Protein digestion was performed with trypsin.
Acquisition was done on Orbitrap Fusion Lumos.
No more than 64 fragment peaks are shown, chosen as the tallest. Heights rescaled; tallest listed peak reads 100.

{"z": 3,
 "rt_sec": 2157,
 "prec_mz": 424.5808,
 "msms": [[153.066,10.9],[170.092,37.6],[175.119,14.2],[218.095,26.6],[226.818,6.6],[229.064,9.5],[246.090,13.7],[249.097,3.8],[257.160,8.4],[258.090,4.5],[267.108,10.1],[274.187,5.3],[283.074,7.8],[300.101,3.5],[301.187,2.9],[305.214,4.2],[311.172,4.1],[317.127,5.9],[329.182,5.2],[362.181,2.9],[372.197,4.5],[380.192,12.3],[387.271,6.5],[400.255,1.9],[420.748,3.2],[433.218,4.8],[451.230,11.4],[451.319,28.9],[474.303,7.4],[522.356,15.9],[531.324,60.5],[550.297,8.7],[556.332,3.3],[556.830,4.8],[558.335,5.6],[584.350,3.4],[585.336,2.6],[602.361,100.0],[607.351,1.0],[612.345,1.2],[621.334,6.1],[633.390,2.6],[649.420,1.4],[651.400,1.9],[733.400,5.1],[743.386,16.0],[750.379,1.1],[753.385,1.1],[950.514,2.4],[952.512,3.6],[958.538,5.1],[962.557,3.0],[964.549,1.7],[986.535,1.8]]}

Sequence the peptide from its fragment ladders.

The neutral mass is 1270.721 Da for the 3+ precursor at m/z 424.5808.

y series, C-terminal residue first, counted from water plus a proton (19.018):
y1 451.319: +432.301 = K(+304.21)
y2 522.356: +71.037 = A
y3 651.400: +129.044 = E
Gap between the last y ion and the whole peptide (MH+): 620.33 = an unread stretch

b series | from N-terminus | start H+ (1.007):
b2 267.108: +266.101 = a mass that would fit E + H
b3 380.192: +113.084 = L/I
b4 451.230: +71.038 = A
b5 550.297: +99.067 = V
b6 621.334: +71.037 = A
b7 750.379: +129.045 = E
From: last b ion; to: whole peptide (MH+ - H2O); difference: 503.34 = a mass that would fit A + K(+304.21)

Putting the steps together: [gap 266.101]LAVAEAK[+304.2071]. This is not a full sequence. Leu and Ile weigh the same, so both are written L.

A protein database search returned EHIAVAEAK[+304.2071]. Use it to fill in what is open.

266.101: EH, 266.102 by calculation
Whole peptide: calculated 1270.721 Da, measured 1270.721.

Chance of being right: 0.99
Ion assignments: 451.319 (y1) | 522.356 (y2) | 651.400 (y3) | 267.108 (b2) | 380.192 (b3) | 451.230 (b4) | 550.297 (b5) | 621.334 (b6) | 311.172 (b6^2) | 750.379 (b7) | 633.390 (y3-18) | 249.097 (b2-18) | 362.181 (b3-18) | 433.218 (b4-18) | 305.214 (intact tag)